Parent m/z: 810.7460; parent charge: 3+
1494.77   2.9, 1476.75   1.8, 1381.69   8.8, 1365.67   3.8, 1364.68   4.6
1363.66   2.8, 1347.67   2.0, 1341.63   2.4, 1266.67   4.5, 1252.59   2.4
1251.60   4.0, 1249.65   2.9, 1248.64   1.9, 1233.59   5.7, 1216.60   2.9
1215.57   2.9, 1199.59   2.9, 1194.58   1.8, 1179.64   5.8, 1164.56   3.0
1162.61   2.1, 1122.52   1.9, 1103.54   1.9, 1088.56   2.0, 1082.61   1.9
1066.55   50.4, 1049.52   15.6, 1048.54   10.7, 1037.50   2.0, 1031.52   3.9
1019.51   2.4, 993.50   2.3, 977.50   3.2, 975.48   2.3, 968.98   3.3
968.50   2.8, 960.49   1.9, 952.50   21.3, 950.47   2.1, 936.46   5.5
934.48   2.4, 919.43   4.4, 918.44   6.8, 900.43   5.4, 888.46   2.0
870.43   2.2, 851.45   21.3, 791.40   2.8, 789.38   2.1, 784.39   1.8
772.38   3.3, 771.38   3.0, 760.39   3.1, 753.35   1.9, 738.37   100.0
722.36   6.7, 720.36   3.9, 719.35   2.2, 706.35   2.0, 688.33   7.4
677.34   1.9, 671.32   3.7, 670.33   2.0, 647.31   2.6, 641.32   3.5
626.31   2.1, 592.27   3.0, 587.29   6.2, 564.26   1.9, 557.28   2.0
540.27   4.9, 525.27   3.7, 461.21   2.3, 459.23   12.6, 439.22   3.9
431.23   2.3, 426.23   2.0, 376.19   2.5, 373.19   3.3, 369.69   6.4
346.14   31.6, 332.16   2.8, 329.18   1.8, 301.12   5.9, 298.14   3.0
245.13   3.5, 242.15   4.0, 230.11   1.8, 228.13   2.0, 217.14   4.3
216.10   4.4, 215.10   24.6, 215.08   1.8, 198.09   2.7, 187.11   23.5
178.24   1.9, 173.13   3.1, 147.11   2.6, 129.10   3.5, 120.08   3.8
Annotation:
- immonium F, 120.08
- y1-H2O, 129.10
- y1, 147.11
- a2, 187.11
- internal-NT-H2O, 198.09
- b2, 215.10
- internal-NT, 216.10
- internal-ML-CO, 217.14
- internal-IN, 228.13
- internal-QT, 230.11
- internal-LQ, 242.15
- internal-ML, 245.13
- internal-INT, 329.18
- b3, 346.14
- y6^2, 369.69
- internal-MLQ, 373.19
- internal-FLD, 376.19
- y7^2, 426.23
- a4, 431.23
- y3, 439.22
- b4, 459.23
- y9-NH3^2, 525.27
- y4, 540.27
- b5, 587.29
- internal-PTTYE, 592.27
- y5, 641.32
- b6-H2O, 670.33
- b6, 688.33
- y6-H2O, 720.36
- y6, 738.37
- b7-H2O, 771.38
- b7, 789.38
- y7, 851.45
- b8-H2O, 918.44
- b8-NH3, 919.43
- y8-H2O, 934.48
- b8, 936.46
- y8, 952.50
- y17-H2O^2, 977.50
- b9-H2O, 1031.52
- y9-H2O, 1048.54
- b9, 1049.52
- y9, 1066.55
- y10-NH3, 1162.61
- b10, 1164.56
- y10, 1179.64
- b11-H2O, 1233.59
- y11-H2O, 1248.64
- y11-NH3, 1249.65
- b11, 1251.60
- y11, 1266.67
- b12-NH3, 1347.67
- b12, 1364.68
- y12, 1381.69
- y13-H2O, 1476.75
- y13, 1494.77
ID: DVMLQTTFLDSINTLPTTYEK
Certainty: 0.99
Not ruled out: n/a
Modified residues: none
Chemical formula: C108H172N24O37S
Theoretical neutral mass: 2429.2036 Da
Precursor mass error: +5.2 ppm

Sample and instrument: The protease here was trypsin. Run on Orbitrap Fusion Lumos, fragmented with HCD.